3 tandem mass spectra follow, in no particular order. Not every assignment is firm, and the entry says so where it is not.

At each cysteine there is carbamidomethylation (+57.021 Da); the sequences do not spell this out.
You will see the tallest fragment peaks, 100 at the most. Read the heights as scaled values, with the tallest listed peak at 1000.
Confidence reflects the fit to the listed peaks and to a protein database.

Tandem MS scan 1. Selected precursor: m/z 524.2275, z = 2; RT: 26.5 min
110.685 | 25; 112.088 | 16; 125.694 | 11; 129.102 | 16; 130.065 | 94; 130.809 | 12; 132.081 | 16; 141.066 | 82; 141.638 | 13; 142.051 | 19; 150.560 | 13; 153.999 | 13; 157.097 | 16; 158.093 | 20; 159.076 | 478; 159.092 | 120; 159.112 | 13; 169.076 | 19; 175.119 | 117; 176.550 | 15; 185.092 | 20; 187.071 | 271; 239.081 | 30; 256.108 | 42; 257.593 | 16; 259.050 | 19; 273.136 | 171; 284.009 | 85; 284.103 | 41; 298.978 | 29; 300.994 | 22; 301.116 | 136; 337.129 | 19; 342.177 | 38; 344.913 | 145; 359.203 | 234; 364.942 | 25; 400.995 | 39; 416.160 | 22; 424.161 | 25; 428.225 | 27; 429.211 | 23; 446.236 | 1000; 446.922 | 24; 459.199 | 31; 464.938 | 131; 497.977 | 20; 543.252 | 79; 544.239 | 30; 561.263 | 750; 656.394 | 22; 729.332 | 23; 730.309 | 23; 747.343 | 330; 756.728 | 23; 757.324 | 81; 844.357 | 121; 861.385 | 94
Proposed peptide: DANWDSPSR [0.99]
Annotated peaks: 112.09 Imm-R-NH3 | 157.10 int SP-CO | 158.09 y1-NH3 | 159.08 a2 | 159.09 Imm-W | 175.12 y1 | 185.09 int SP | 187.07 b2 | 301.12 b3 | 342.18 y3-NH3 | 359.20 y3 | 416.16 int NWD | 428.23 y4-H2O | 429.21 y4-NH3 | 446.24 y4 | 543.25 y5-H2O | 544.24 y5-NH3 | 561.26 y5 | 729.33 y6-H2O | 730.31 y6-NH3 | 747.34 y6 | 844.36 y7-NH3 | 861.39 y7

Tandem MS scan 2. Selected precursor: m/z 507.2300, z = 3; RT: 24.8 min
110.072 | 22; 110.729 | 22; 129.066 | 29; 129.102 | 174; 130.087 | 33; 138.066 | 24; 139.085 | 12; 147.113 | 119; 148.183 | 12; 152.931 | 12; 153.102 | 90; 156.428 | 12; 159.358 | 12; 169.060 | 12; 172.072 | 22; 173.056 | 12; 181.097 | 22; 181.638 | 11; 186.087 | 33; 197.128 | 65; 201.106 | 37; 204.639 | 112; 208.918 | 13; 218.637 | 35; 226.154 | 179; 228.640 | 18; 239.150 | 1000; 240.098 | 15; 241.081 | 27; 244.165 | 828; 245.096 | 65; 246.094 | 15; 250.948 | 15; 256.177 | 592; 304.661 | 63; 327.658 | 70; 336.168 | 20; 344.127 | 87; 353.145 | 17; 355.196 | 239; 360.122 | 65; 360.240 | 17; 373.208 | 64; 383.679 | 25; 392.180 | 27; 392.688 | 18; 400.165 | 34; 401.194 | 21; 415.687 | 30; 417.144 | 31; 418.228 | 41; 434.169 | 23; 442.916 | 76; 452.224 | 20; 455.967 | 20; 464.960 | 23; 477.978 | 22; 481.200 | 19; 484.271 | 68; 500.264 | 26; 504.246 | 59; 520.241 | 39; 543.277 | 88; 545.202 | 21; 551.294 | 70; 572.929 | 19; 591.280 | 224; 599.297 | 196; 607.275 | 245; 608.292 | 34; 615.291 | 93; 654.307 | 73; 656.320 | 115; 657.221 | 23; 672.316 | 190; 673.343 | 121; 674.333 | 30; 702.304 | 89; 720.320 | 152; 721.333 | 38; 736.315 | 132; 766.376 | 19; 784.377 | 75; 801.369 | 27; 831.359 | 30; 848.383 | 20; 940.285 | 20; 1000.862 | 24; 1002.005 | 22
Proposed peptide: VRPM[Oxidation]DGQESMEPK [0.65] / VRPMDGQESM[Oxidation]EPK [0.25]
Annotated peaks, assuming the first: 129.10 y1-H2O | 130.09 y1-NH3 | 147.11 y1 | 173.06 int DG | 186.09 int GQ | 226.15 y2-H2O | 239.15 b2-NH3 | 244.17 y2 | 245.10 int PM[Oxidation] | 256.18 b2 | 327.66 b6-H2O++ | 355.20 y3-H2O | 360.12 int PM[Oxidation]D | 373.21 y3 | 392.18 b7-NH3++ | 401.19 int RPM[Oxidation] | 415.69 y7-H2O++ | 417.14 int PM[Oxidation]DG | 500.26 b4 | 504.25 y4 | 545.20 int PM[Oxidation]DGQ | 551.29 b5-CH4SO | 591.28 y5 | 615.29 b5 | 654.31 b6-H2O | 672.32 b6 | 720.32 y6 | 831.36 y7-NH3 | 848.38 y7

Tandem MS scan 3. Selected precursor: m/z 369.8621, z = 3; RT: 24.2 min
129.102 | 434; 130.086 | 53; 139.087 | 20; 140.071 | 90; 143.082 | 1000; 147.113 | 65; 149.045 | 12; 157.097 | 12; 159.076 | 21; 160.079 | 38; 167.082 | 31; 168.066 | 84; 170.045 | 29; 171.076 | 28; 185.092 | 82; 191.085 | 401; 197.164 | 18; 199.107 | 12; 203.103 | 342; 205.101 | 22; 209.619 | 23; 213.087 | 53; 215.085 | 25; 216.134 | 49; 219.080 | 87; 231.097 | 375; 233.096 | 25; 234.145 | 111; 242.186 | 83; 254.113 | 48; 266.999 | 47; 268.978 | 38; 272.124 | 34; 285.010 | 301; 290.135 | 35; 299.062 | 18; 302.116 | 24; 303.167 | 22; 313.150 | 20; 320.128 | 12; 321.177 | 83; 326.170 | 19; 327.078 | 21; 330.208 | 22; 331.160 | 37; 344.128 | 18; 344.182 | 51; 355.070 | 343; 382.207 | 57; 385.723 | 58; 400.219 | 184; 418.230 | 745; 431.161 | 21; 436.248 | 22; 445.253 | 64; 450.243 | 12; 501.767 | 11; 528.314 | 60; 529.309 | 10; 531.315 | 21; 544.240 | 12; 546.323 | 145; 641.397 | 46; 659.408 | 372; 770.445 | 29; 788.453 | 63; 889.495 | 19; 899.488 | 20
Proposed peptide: SMTELKPSSK [0.99]
Annotated peaks: 129.10 y1-H2O | 130.09 y1-NH3 | 147.11 y1 | 157.10 int PS-CO | 167.08 int PS-H2O | 185.09 int PS | 191.09 a2 | 203.10 int TE-CO | 205.10 int MT-CO | 209.62 y4++ | 213.09 int TE-H2O | 215.09 int MT-H2O | 216.13 y2-H2O | 219.08 b2 | 231.10 int TE | 233.10 int MT | 234.15 y2 | 242.19 int LK | 254.11 int PSS-H2O | 272.12 int PSS | 302.12 b3-H2O | 303.17 y3-H2O | 320.13 b3 | 321.18 y3 | 326.17 int TEL-H2O | 330.21 y6++ | 344.18 int TEL | 385.72 y7-H2O++ | 400.22 y4-H2O | 418.23 y4 | 431.16 b4-H2O | 436.25 y8-H2O++ | 445.25 y8++ | 501.77 y9-H2O++ | 528.31 y5-H2O | 544.24 b5-H2O | 546.32 y5 | 641.40 y6-H2O | 659.41 y6 | 770.45 y7-H2O | 788.45 y7 | 889.50 y8

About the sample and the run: Sampled organism(s): Homo sapiens. Fragmentation mode: HCD.